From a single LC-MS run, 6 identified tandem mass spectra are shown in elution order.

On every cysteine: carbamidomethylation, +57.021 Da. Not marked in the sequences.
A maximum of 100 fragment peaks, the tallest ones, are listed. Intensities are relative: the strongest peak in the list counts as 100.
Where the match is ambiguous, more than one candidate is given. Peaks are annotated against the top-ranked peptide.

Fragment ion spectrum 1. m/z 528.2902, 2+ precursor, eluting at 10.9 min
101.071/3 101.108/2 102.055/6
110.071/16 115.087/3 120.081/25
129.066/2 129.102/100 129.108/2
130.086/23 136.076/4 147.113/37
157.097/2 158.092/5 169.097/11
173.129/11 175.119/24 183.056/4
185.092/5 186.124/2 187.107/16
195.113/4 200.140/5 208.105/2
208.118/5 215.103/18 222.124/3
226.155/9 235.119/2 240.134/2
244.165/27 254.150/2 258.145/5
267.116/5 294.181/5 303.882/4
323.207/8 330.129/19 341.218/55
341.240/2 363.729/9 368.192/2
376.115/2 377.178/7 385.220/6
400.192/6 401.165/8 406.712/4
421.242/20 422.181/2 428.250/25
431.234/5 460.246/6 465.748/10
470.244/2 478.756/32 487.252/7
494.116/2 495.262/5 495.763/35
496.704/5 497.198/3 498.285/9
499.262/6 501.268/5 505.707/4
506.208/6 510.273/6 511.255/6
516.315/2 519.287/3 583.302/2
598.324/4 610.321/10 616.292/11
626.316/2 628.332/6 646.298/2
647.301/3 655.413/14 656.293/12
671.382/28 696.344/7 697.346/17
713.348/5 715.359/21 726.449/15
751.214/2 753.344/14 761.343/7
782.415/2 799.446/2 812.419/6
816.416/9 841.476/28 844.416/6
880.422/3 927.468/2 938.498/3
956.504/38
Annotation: 147.113 [y1] | 244.165 [y2] | 341.218 [y3] | 428.250 [y4] | 655.413 [y6] | 726.449 [y7] | 363.729 [y7++] | 841.476 [y8] | 421.242 [y8++] | 956.504 [y9] | 478.756 [y9++] | 215.103 [b2] | 330.129 [b3] | 401.165 [b4] | 628.332 [b6] | 715.359 [b7] | 812.419 [b8] | 406.712 [b8++] | 129.102 [y1-H2O] | 130.086 [y1-NH3] | 226.155 [y2-H2O] | 323.207 [y3-H2O] | 938.498 [y9-H2O] | 470.244 [y9-NH3++] | 511.255 [b5-H2O] | 610.321 [b6-H2O] | 697.346 [b7-H2O] | 187.107 [a2] | 519.287 [prec-H2O++] | 157.097 [int. SP-CO] | 185.092 [int. SP] | 195.113 [int. PP] | 200.140 [int. AK] | 101.108 [immonium K]
Interpretation: VDDAKVSPPK, probability 99%
Calculated monoisotopic mass: 1054.5659 Da; From protein: NADH dehydrogenase [ubiquinone] iron-sulfur protein 2, mitochondrial (NDUFS2, O75306); Location: 358-367; Precursor neutral mass: 1054.566 Da; Stretches of unproven order: K5-V6

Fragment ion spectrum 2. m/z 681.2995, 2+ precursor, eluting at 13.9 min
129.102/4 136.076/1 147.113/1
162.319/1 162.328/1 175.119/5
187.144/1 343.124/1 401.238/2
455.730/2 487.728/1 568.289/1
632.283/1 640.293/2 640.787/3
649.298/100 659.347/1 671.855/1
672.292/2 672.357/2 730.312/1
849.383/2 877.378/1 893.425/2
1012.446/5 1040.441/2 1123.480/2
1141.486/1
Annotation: 175.119 [y1] | 632.283 [y4] | 487.728 [y7++] | 730.312 [b7] | 877.378 [b8] | 1040.441 [b9] | 568.289 [y4-CH4SO] | 455.730 [y7-CH4SO++] | 1123.480 [b10-CH4SO] | 849.383 [a8] | 1012.446 [a9] | 649.298 [prec-CH4SO++] | 672.292 [prec-H2O++] | 136.076 [immonium Y]
Interpretation: SGNEGREFYM[Oxidation]R, probability 90%
Calculated monoisotopic mass: 1360.5830 Da; From protein: Fibulin-5 (FBLN5, Q9UBX5); Location: 385-395; Precursor neutral mass: 1360.584 Da; Stretches of unproven order: S1-E4, G5-E7

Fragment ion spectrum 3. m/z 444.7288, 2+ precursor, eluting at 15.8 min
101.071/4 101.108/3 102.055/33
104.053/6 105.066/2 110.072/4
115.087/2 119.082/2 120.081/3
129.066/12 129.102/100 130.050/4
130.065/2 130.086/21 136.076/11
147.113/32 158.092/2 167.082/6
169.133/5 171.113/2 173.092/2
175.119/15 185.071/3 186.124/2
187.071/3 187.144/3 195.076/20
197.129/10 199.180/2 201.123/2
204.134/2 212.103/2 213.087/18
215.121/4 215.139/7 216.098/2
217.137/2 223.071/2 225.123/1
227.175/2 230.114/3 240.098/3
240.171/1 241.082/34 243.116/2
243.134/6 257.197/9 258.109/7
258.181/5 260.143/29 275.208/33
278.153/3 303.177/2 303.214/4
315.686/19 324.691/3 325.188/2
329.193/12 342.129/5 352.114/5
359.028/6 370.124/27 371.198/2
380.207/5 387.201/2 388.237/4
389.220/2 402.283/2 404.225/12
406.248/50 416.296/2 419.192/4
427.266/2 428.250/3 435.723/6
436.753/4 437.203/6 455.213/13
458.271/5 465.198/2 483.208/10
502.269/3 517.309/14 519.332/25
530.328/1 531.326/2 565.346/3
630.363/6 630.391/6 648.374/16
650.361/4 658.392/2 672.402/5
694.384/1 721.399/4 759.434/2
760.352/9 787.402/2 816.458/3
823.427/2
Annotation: 147.113 [y1] | 275.208 [y2] | 406.248 [y3] | 519.332 [y4] | 648.374 [y5] | 324.691 [y5++] | 241.082 [b2] | 370.124 [b3] | 483.208 [b4] | 129.102 [y1-H2O] | 130.086 [y1-NH3] | 257.197 [y2-H2O] | 258.181 [y2-NH3] | 388.237 [y3-H2O] | 389.220 [y3-NH3] | 630.363 [y5-H2O] | 315.686 [y5-H2O++] | 380.207 [y6-H2O++] | 223.071 [b2-H2O] | 352.114 [b3-H2O] | 465.198 [b4-H2O] | 213.087 [a2] | 342.129 [a3] | 455.213 [a4] | 435.723 [prec-H2O++] | 215.139 [int. EI-CO] | 225.123 [int. EI-H2O] | 243.134 [int. EI] | 260.143 [int. MK] | 502.269 [int. EIMK] | 101.071 [immonium Q] | 101.108 [immonium K] | 102.055 [immonium E] | 104.053 [immonium M]
Interpretation: [Gln->pyro-Glu]-QEEIMKK, probability 99%
Calculated monoisotopic mass: 887.4423 Da; From protein: Caveolae-associated protein 4 (CAVIN4, Q5BKX8); Location: 121-127; Precursor neutral mass: 887.443 Da; Stretches of unproven order: Q1-E2

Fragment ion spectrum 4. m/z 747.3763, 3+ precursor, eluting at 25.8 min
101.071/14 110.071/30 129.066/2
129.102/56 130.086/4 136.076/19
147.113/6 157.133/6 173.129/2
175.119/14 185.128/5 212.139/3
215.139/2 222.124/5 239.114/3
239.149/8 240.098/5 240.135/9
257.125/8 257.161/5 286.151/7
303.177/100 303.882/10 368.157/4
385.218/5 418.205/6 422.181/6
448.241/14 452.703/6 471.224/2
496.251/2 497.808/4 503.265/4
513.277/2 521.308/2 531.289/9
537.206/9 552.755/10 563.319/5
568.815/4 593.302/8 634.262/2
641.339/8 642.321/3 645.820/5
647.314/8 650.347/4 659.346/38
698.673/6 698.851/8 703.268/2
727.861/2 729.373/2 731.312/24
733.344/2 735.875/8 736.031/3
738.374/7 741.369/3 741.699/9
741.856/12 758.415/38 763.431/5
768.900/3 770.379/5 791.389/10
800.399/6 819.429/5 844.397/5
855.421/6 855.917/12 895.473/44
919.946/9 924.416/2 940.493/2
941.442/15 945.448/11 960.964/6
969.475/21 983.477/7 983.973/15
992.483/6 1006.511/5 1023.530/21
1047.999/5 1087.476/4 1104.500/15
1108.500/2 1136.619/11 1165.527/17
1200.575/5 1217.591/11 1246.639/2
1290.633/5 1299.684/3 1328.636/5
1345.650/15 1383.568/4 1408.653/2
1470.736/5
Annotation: 175.119 [y1] | 303.177 [y2] | 418.205 [y3] | 531.289 [y4] | 659.346 [y5] | 758.415 [y6] | 895.473 [y7] | 448.241 [y7++] | 1023.530 [y8] | 1136.619 [y9] | 568.815 [y9++] | 1299.684 [y10] | 650.347 [y10++] | 1470.736 [y12] | 735.875 [y12++] | 800.399 [y13++] | 992.483 [y16++] | 257.161 [b2] | 385.218 [b3] | 513.277 [b4] | 641.339 [b5] | 770.379 [b6] | 941.442 [b8] | 471.224 [b8++] | 1104.500 [b9] | 552.755 [b9++] | 1217.591 [b10] | 1345.650 [b11] | 741.856 [b12++] | 791.389 [b13++] | 855.421 [b14++] | 969.475 [b16++] | 286.151 [y2-NH3] | 642.321 [y5-NH3] | 1006.511 [y8-NH3] | 503.265 [y8-H2O++] | 698.851 [y11-NH3++] | 855.917 [y14-NH3++] | 919.946 [y15-NH3++] | 983.477 [y16-H2O++] | 983.973 [y16-NH3++] | 1047.999 [y17-NH3++] | 239.149 [b2-H2O] | 240.135 [b2-NH3] | 496.251 [b4-NH3] | 924.416 [b8-NH3] | 1087.476 [b9-NH3] | 733.344 [b12-NH3++] | 960.964 [b16-NH3++] | 741.369 [prec-H2O+++] | 741.699 [prec-NH3+++] | 257.125 [int. QQ] | 101.071 [immonium Q] | 110.071 [immonium H] | 136.076 [immonium Y]
Interpretation: KQQQQEGNYLQHVQLDQR, probability 99%
Calculated monoisotopic mass: 2239.1094 Da; From protein: RanBP-type and C3HC4-type zinc finger-containing protein 1 (RBCK1, Q9BYM8); Location: 254-271; Precursor neutral mass: 2239.107 Da; Stretches of unproven order: K1-Q2, G7-N8

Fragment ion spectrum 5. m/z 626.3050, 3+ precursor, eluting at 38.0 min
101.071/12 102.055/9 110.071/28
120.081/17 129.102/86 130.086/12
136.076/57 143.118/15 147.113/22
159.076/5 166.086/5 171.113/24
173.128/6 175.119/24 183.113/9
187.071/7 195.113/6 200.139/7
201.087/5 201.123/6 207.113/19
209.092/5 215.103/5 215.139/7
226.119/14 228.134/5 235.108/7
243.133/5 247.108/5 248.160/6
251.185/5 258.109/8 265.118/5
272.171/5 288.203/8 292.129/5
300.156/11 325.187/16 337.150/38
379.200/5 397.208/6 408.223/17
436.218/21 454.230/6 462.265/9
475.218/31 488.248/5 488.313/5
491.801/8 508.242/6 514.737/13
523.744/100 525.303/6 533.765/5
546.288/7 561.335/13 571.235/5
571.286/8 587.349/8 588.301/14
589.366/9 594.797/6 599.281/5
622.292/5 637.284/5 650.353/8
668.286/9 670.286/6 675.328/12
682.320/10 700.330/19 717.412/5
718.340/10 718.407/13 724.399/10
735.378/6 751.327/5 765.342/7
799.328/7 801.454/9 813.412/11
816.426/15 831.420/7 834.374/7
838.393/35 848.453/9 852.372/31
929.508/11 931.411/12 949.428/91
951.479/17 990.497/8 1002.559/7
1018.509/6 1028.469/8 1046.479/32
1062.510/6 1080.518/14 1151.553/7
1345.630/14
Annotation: 147.113 [y1] | 248.160 [y2] | 379.200 [y3] | 508.242 [y4] | 637.284 [y5] | 765.342 [y6] | 852.372 [y7] | 949.428 [y8] | 475.218 [y8++] | 1046.479 [y9] | 523.744 [y9++] | 454.230 [b4] | 718.340 [b6] | 831.420 [b7] | 129.102 [y1-H2O] | 130.086 [y1-NH3] | 931.411 [y8-H2O] | 1028.469 [y9-H2O] | 514.737 [y9-H2O++] | 571.286 [y10-H2O++] | 622.292 [y11-NH3++] | 209.092 [b2-H2O] | 337.150 [b3-H2O] | 436.218 [b4-H2O] | 599.281 [b5-H2O] | 700.330 [b6-H2O] | 813.412 [b7-H2O] | 102.055 [a1] | 195.113 [int. PP] | 200.139 [int. QV-CO] | 215.139 [int. TL] | 226.119 [int. PQ] | 228.134 [int. QV] | 247.108 [int. YT-H2O] | 258.109 [int. QE] | 265.118 [int. YT] | 325.187 [int. PQV] | 488.248 [int. PQVY] | 571.235 [int. PSQEE] | 668.286 [int. PPSQEE] | 101.071 [immonium Q] | 136.076 [immonium Y]
Interpretation: EPQVYTLPPSQEEMTK, probability 99%
Calculated monoisotopic mass: 1875.8924 Da; From protein: Immunoglobulin heavy constant gamma 4 (IGHG4, P01861); Location: 225-240; Precursor neutral mass: 1875.893 Da; Stretches of unproven order: E1-V4, Y5-T6

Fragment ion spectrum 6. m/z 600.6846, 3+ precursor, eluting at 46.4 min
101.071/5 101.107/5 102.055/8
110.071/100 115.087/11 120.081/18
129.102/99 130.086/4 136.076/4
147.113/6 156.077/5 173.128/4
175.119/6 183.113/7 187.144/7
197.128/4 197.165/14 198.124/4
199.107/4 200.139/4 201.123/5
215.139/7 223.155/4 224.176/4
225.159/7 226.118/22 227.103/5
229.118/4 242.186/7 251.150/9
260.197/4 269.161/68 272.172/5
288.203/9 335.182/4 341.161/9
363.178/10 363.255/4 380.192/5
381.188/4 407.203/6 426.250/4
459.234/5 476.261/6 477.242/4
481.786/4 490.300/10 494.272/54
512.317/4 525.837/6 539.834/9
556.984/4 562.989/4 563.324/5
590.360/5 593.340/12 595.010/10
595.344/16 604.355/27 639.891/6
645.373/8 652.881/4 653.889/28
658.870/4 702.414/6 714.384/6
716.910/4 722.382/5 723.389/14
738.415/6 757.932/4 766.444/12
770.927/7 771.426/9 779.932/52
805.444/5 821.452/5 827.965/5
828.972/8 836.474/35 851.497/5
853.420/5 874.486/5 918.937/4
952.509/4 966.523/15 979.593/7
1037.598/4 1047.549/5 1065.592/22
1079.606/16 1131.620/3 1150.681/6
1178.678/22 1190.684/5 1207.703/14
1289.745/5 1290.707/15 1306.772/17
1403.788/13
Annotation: 269.161 [y2] | 494.272 [y4] | 593.340 [y5] | 722.382 [y6] | 821.452 [y7] | 1047.549 [y9] | 658.870 [y11++] | 723.389 [y12++] | 779.932 [y13++] | 836.474 [y14++] | 242.186 [b2] | 979.593 [b8] | 490.300 [b8++] | 539.834 [b9++] | 1207.703 [b10] | 604.355 [b10++] | 1306.772 [b11] | 653.889 [b11++] | 702.414 [b12++] | 766.444 [b13++] | 251.150 [y2-H2O] | 380.192 [y3-NH3] | 476.261 [y4-H2O] | 477.242 [y4-NH3] | 714.384 [y12-H2O++] | 770.927 [y13-H2O++] | 771.426 [y13-NH3++] | 827.965 [y14-NH3++] | 224.176 [b2-H2O] | 225.159 [b2-NH3] | 481.786 [b8-NH3++] | 1190.684 [b10-NH3] | 595.344 [b10-H2O++] | 1289.745 [b11-NH3] | 645.373 [b11-NH3++] | 757.932 [b13-NH3++] | 101.107 [a1] | 595.010 [prec-NH3+++] | 197.128 [int. VP] | 198.124 [int. PQ-CO] | 199.107 [int. PE-CO] | 201.123 [int. EV-CO] | 226.118 [int. PQ] | 227.103 [int. PE] | 229.118 [int. EV] | 363.178 [int. PQH] | 512.317 [int. LLER] | 101.071 [immonium Q] | 102.055 [immonium E] | 110.071 [immonium H]
Interpretation: KLLERLPEVEVPQHL, probability 99%
Calculated monoisotopic mass: 1799.0305 Da; From protein: Nucleobindin-1 (NUCB1, Q02818); Location: 447-461; Precursor neutral mass: 1799.032 Da; Stretches of unproven order: R5-L6, P7-E8, H14-L15

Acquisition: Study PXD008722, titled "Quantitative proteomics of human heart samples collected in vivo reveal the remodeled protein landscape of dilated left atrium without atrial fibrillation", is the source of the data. The sample was obtained from Homo sapiens. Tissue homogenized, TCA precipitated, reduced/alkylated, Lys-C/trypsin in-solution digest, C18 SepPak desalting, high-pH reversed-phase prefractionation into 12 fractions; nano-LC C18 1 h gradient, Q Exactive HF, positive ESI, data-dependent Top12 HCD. Recorded for this sample: material: right atrium biopsy; clinical group: mitral valve regurgitation; fraction: 10. Digestion protease: trypsin. Fragmented by HCD.